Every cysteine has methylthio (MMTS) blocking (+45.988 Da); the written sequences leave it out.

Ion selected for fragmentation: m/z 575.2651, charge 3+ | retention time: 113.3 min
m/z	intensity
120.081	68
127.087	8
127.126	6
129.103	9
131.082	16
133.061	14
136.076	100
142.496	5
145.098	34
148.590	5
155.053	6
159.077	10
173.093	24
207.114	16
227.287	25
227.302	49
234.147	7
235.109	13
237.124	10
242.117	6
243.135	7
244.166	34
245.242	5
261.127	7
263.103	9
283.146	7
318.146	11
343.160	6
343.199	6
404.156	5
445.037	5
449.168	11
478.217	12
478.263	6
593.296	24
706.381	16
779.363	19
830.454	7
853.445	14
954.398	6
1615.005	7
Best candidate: FDADSATYFLDSFPK
P(correct): 99%
Other possibilities: none
Molecular formula: C81H110N16O26
Monoisotopic mass: 1722.7777 Da
Intensity explained: 59%
Bond coverage: 7 of 14
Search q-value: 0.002
Neutral mass: 1722.773 Da
Order taken from the database: F1-D2, A3-D4, S5-Y8, S12-F13, P14-K15
Peak assignments:
120.081	68	F immonium
127.087	8	n/a
127.126	6	n/a
129.103	9	y1-H2O
131.082	16	int SA-CO
133.061	14	n/a
136.076	100	Y immonium
142.496	5	n/a
145.098	34	int AT-CO
148.590	5	n/a
155.053	6	n/a
159.077	10	int SA
173.093	24	int AT
207.114	16	n/a
227.287	25	n/a
227.302	49	n/a
234.147	7	n/a
235.109	13	a2
237.124	10	n/a
242.117	6	n/a
243.135	7	n/a
244.166	34	y2
245.242	5	n/a
261.127	7	n/a
263.103	9	b2
283.146	7	n/a
318.146	11	n/a
343.160	6	n/a
343.199	6	n/a
404.156	5	n/a
445.037	5	n/a
449.168	11	b4
478.217	12	n/a
478.263	6	y4
593.296	24	y5
706.381	16	y6
779.363	19	n/a
830.454	7	n/a
853.445	14	y7
954.398	6	n/a
1615.005	7	n/a

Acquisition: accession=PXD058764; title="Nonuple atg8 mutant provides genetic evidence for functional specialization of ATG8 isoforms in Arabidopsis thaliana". Species of origin: Arabidopsis thaliana. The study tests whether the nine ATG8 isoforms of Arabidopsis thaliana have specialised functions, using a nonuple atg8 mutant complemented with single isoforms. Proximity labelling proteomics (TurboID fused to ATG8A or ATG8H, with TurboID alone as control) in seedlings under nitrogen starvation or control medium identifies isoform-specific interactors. Sample details: strain: Col-0; material: seedlings, 7-day-old; extract: streptavidin pull-down of biotinylated proteins, on-bead trypsin digest. The enzyme used for digestion was trypsin. MS/MS on Orbitrap Exploris 480, fragmentation by HCD.